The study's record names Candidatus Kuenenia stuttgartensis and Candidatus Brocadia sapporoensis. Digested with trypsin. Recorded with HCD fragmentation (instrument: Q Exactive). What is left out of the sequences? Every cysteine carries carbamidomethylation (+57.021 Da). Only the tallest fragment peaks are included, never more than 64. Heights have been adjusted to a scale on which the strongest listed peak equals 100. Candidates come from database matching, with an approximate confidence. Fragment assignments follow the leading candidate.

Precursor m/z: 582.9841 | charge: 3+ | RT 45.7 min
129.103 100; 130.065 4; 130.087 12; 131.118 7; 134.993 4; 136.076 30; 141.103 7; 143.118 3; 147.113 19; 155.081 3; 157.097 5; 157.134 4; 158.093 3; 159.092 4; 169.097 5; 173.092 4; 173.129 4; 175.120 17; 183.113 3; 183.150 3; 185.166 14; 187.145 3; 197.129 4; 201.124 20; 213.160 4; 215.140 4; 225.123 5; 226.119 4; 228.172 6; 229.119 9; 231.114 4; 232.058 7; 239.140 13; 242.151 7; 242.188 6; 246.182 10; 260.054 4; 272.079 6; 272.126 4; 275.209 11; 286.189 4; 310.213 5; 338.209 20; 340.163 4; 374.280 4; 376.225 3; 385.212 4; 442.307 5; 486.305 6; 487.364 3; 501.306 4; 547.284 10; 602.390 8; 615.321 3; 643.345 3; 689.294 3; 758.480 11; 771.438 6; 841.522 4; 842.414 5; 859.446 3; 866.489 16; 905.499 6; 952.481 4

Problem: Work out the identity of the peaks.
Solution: 147.113 is y1+, 275.209 is y2+, 374.280 is y3+, 487.364 is y4+, 602.390 is y5+, 758.480 is y7+, 905.499 is y8+, 242.188 is b2+, 842.414 is b8+, 129.103 is y1-H2O+, 130.087 is y1-NH3+, 841.522 is y8-CH4SO+

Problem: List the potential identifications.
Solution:
- LKLDGDEAM[Oxidation]GVDIVKK, probability 0.99

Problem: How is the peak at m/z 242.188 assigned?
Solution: For m/z 242.188, the assignment is b2+: the first 2 residues (LK), charge 1+.

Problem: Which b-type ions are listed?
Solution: b2 and b8.

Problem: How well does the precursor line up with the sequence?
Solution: Referenced to the computed m/z of 582.9817, the error is +4.1 ppm.

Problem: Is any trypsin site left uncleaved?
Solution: Cleavage was missed after K2 and K15, for a total of 2.